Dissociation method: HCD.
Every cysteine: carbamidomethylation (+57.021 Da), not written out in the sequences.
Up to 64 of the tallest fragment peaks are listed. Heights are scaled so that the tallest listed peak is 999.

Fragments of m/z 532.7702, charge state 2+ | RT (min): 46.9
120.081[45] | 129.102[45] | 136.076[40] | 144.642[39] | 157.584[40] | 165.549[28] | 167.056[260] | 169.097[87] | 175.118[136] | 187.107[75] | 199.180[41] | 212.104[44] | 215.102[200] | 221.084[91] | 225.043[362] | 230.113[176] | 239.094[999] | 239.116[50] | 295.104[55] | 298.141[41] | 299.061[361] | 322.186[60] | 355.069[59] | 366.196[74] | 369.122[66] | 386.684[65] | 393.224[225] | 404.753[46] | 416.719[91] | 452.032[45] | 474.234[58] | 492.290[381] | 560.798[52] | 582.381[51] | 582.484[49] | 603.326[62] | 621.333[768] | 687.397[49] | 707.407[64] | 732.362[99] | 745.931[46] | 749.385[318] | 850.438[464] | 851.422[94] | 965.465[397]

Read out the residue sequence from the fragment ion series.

At charge 2+, a precursor m/z of 532.7702 gives a neutral mass of 1063.526 Da.

Take water plus a proton (19.018) as the start and read the y series from the C-terminus:
y1 175.118: +156.100 = R
y2 322.186: +147.068 = F
y3 393.224: +71.038 = A
y4 492.290: +99.066 = V
y5 621.333: +129.043 = E
y6 749.385: +128.052 = Q
y7 850.438: +101.053 = T
y8 965.465: +115.027 = D
MH+ exceeds the last y ion by 99.07, corresponding to V

With a calculated mass of 1063.530 Da, VDTQEVAFR is the matched peptide.

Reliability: 99%
Peak annotations: 621.333 (y5) | 850.438 (y7) | 965.465 (y8) | 492.290 (y4) | 749.385 (y6) | 393.224 (y3) | 215.102 (b2) | 230.113 (int. TQ) | 175.118 (y1) | 732.362 (y6-NH3) | 416.719 (y7-H2O(2+)) | 187.107 (a2) | 366.196 (y6-H2O(2+)) | 603.326 (y5-H2O) | 322.186 (y2) | 474.234 (y8-H2O(2+)) | 120.081 (imm. F) | 298.141 (b3-H2O)